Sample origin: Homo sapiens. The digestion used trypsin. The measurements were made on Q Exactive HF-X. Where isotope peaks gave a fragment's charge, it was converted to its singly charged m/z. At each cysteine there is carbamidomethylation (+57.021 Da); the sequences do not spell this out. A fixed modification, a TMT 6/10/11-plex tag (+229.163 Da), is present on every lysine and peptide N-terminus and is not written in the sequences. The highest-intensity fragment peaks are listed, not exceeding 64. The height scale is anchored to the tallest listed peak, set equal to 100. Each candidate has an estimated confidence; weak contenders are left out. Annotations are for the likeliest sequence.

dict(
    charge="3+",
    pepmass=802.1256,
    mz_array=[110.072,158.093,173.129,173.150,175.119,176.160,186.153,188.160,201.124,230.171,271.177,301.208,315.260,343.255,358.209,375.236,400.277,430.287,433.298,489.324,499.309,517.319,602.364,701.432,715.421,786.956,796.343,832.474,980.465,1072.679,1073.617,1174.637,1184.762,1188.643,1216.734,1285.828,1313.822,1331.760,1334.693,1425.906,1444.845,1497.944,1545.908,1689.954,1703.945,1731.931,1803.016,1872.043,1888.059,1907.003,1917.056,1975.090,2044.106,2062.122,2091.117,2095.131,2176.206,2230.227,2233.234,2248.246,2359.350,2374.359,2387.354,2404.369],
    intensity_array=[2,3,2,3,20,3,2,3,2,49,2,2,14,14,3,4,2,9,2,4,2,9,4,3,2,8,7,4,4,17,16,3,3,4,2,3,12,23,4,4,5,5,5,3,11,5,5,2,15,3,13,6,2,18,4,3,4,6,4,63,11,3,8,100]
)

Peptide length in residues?
Number of residues: 18.

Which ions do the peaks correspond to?
- y1, 175.119
- y3, 375.236
- y5, 602.364
- y6, 701.432
- y7, 832.474
- y9, 1073.617
- y10, 1188.643
- y11, 1545.908
- y13, 1689.954
- y15, 1888.059
- y16, 1975.090
- y17, 2062.122
- b1, 343.255
- b2, 430.287
- b3, 517.319
- b5, 715.421
- b8, 1216.734
- b9, 1331.760
- b10, 1444.845
- b11++, 786.956
- b12, 1703.945
- b13, 1803.016
- b14, 1917.056
- y1-NH3, 158.093
- y2-NH3, 271.177
- y3-NH3, 358.209
- y17-H2O, 2044.106
- b3-H2O, 499.309
- a1, 315.260
- a3, 489.324
- p, 2404.369
- int IS-CO, 173.129
- int IS, 201.124
- cleaved tag, 230.171

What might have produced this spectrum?
ISSPTGSKDLQMVNISLR, confident, 99%

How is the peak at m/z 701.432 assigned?
What appears at m/z 701.432 is y6, namely the last 6 residues (VNISLR), charge 1+.